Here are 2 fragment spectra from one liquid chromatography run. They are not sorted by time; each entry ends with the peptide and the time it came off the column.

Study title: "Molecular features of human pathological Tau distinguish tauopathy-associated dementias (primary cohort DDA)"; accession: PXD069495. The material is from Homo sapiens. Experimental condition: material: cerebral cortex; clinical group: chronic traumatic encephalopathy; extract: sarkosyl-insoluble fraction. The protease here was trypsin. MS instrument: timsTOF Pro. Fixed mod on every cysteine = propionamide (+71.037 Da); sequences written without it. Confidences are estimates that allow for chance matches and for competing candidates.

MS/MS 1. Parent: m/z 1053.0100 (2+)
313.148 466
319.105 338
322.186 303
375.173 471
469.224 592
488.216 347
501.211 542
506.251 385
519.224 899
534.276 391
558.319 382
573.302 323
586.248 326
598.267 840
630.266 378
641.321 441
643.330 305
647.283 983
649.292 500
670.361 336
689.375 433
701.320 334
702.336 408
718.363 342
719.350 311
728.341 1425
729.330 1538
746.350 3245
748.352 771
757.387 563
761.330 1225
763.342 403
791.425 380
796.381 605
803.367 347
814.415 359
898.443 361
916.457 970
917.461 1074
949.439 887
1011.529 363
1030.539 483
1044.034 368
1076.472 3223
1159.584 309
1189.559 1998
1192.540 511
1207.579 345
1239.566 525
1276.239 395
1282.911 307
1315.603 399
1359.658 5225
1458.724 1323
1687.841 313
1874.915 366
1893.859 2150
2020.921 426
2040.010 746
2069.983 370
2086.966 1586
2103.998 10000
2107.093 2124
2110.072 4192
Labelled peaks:
1359.66 y_11+
746.35 b_7+
1076.47 y_8+
1189.56 y_9+
729.33 b_7-NH3+
728.34 b_7-H2O+
1458.72 y_12+
761.33 y_5+
917.46 b_9+ M+1
647.28 b_6+
916.46 b_9+
519.22 b_5+
598.27 y_4+
469.22 y_3+
501.21 b_5-H2O+
375.17 internal CVT
1011.53 b_10-H2O+
898.44 b_9-H2O+
803.37 b_8+
319.11 b_3+
1687.84 y_14+
322.19 y_2+
First choice: GSCVTQVGLLESVYEM[Oxidation]FR (confident, 99%)
tR = 96.6 min

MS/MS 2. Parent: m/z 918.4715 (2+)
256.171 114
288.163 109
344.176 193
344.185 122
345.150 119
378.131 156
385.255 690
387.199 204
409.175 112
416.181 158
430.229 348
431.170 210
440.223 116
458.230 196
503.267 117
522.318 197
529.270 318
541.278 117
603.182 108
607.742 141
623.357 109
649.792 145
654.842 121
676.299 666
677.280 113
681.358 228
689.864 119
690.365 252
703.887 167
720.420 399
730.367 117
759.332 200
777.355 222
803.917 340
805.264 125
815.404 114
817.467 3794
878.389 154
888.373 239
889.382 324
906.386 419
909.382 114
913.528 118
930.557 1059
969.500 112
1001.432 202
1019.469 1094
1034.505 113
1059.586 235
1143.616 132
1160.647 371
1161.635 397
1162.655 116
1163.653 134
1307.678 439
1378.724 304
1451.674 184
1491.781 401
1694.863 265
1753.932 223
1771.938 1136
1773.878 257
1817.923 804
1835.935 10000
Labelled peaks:
1835.94 precursor+
817.47 y_7+
1019.47 b_10+
930.56 y_8+
385.26 y_3+
676.30 b_7+
1307.68 y_11+
906.39 b_9+
1491.78 y_13+
720.42 y_6+
1160.65 y_10+
430.23 a_5+
803.92 y_14++
529.27 b_6+
1378.72 y_12+
888.37 b_9-H2O+
1059.59 y_9+
681.36 y_12-NH3++
777.36 b_8+
759.33 b_8-H2O+
522.32 y_4+
458.23 b_5+
1451.67 b_14+
378.13 internal M[Oxidation]TE
878.39 a_9+
1143.62 y_10-NH3+
344.19 internal TEL
689.86 y_12++
913.53 y_8-NH3+
623.36 y_5+
First choice: AASDIAM[Oxidation]TELPPTHPIR (confident, 99%)
tR = 45.1 min